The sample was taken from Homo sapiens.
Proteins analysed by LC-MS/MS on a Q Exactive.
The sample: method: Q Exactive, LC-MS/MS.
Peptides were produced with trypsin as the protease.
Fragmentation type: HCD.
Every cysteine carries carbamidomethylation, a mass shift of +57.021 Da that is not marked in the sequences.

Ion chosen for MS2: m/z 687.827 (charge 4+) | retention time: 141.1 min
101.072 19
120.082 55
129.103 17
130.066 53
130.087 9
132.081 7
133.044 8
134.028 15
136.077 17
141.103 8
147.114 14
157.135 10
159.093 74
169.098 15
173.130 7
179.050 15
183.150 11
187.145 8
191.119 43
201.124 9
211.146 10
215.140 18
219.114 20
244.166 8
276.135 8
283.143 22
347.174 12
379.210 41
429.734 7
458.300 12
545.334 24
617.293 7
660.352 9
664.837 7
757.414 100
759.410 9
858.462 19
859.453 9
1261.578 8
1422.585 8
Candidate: AFQYVETHGEVCPAN(+0.98)WTPDSPTIK [85%]
Calculated monoisotopic mass: 2747.2537 Da; Share of listed intensity explained: 71%; Organism: Homo sapiens; Measured neutral mass: 2747.279 Da
Annotation: 757.414 y7+, 159.093 Imm-W, 120.082 Imm-F, 191.119 a2+, 379.210 y7++, 545.334 y5+, 219.114 b2+, 101.072 Imm-Q, 858.462 y8+, 215.140 internal-TI, 136.077 Imm-Y, 129.103 y1-H2O+, 169.098 internal-PA, 147.114 y1+, 347.174 b3+, 458.300 y4+, 130.087 y1-NH3+, 141.103 internal-PA-CO, 276.135 internal-FQ, 133.044 Imm-C(cam), 187.145 internal-TI-CO, 429.734 y8++